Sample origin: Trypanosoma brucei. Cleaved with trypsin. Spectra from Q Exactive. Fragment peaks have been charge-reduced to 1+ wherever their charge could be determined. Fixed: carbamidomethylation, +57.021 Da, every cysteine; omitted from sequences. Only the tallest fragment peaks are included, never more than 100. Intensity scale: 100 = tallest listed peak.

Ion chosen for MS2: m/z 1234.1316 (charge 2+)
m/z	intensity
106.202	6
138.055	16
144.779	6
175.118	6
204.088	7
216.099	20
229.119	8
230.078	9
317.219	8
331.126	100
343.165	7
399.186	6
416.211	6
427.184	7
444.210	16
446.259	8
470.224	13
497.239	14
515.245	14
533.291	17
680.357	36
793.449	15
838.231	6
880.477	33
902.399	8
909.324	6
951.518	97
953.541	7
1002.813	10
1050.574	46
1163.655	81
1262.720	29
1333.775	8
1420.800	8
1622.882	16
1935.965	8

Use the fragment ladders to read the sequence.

The 2+ precursor ion, m/z 1234.1316, has neutral mass 2466.249 Da.

The y ladder begins at 19.018 (water plus a proton) and is read from the C-terminus:
y? 317.219: +298.201 = residues left unassigned
y? 446.259: +129.040 = E
y? 533.291: +87.032 = S
y? 680.357: +147.066 = F
y? 793.449: +113.092 = L/I
y? 880.477: +87.028 = S
y? 951.518: +71.041 = A
y? 1050.574: +99.056 = V
y? 1163.655: +113.081 = L/I
y? 1262.720: +99.065 = V
y? 1333.775: +71.055 = A
y? 1420.800: +87.025 = S
y? 1622.882: +202.082 = possibly A + M, or T + T (order not shown)
Step from the final y ion to the whole peptide (MH+): 844.37 = residues left unassigned

b ladder from the N-terminus, baseline proton = 1.007:
b2 216.099: +215.092 = possibly N + T, or Q + S (order not shown)
b3 331.126: +115.027 = D
b4 444.210: +113.084 = L/I
b5 515.245: +71.035 = A

Given the precursor mass, the b ion at 515.245 and the y ion at 1622.882 break bonds that are 330.14 apart: residues left unassigned

What the steps support is {215.092}DLA{330.14}{202.082}SAVLVASLFSE{298.201}; they leave the rest open. Each L may be isoleucine.

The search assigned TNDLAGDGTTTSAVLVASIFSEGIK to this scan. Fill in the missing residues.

- TN: calculated 215.091, observed 215.092
- GDGT: calculated 330.118, observed 330.14
- TT: calculated 202.095, observed 202.082
- GIK: calculated 298.200, observed 298.201
Total: 2466.249 Da calculated, 2466.249 Da from the precursor.

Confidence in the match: 99%
Matched peaks: b2 (216.10); int(DL) (229.12); int(ND) (230.08); y3 (317.22); b3 (331.13); a4 (416.21); b4-NH3 (427.18); b4 (444.21); y4 (446.26); b5-H2O (497.24); b5 (515.25); y5 (533.29); y6 (680.36); y7 (793.45); y8 (880.48); y9 (951.52); y10 (1050.57); y11 (1163.66); y12 (1262.72); y13 (1333.78); y14 (1420.80); y16 (1622.88); y20-NH3 (1935.97)